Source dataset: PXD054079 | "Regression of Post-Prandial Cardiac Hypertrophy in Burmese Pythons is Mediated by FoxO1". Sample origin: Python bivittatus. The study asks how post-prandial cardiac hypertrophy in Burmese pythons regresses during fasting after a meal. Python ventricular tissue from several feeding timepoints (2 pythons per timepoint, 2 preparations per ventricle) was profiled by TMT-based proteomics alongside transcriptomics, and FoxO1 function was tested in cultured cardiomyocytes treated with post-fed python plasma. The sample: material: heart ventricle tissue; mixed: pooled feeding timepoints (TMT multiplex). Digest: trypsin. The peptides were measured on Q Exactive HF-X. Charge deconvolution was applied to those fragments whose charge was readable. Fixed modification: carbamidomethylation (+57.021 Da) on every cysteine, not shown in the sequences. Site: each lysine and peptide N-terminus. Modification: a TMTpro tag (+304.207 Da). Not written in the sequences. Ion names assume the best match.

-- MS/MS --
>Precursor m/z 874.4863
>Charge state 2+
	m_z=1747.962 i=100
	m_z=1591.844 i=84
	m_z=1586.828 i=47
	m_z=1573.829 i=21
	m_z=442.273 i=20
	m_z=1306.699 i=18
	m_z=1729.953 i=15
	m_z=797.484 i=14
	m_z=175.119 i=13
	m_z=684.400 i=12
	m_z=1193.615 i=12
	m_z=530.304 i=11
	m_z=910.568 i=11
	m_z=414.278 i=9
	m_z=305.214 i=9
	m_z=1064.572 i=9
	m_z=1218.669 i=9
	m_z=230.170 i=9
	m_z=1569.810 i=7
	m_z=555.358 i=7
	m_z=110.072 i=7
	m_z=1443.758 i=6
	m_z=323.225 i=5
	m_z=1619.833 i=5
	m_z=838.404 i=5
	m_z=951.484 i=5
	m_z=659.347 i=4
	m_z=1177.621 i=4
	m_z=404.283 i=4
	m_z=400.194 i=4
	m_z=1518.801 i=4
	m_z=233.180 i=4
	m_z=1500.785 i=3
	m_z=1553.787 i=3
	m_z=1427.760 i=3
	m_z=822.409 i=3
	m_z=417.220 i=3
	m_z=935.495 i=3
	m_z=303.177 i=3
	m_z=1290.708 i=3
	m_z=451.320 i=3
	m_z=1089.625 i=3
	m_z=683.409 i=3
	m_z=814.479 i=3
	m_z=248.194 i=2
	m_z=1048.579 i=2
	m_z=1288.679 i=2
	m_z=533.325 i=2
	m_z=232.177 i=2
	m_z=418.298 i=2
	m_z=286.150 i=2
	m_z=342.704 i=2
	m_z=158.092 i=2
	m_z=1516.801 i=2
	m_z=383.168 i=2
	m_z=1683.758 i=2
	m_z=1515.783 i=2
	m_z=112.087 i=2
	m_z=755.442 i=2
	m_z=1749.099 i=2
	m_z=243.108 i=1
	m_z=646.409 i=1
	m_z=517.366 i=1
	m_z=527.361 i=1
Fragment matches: -
Possible peptides: unassigned